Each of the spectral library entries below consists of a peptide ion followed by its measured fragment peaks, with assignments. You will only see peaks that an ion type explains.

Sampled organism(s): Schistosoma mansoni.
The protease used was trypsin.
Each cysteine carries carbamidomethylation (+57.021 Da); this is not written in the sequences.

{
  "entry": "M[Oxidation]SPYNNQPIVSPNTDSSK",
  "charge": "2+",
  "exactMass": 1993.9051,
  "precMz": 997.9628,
  "moz": [207.079, 233.129, 235.075, 243.109, 261.123, 321.177, 375.166, 428.179, 436.203, 462.202, 489.210, 515.209, 537.253, 617.269, 651.293, 706.252, 723.277, 730.335, 731.327, 748.347, 817.367, 834.310, 835.379, 851.339, 934.447, 1047.522, 1126.573, 1144.583, 1255.616, 1386.684],
  "i": [4, 9, 5, 2, 3, 5, 9, 1, 2, 1, 6, 2, 6, 13, 4, 4, 2, 4, 2, 51, 3, 2, 61, 2, 26, 2, 4, 100, 10, 3],
  "annotation": ["a2", "PY-CO internal", "b2", "NQ internal", "PY internal", "y3", "PYN internal", "PNTD internal", "y4", "SPYN internal", "PYNN internal", "PNTDS internal", "y5", "PYNNQ internal", "y6", "b6-NH3", "b6", "y7-H2O", "y7-NH3", "y7", "y8-H2O", "b7-NH3", "y8", "b7", "y9", "y10", "y11-H2O", "y11", "y12-NH3", "y13"]
}
Estimated confidence: 0.99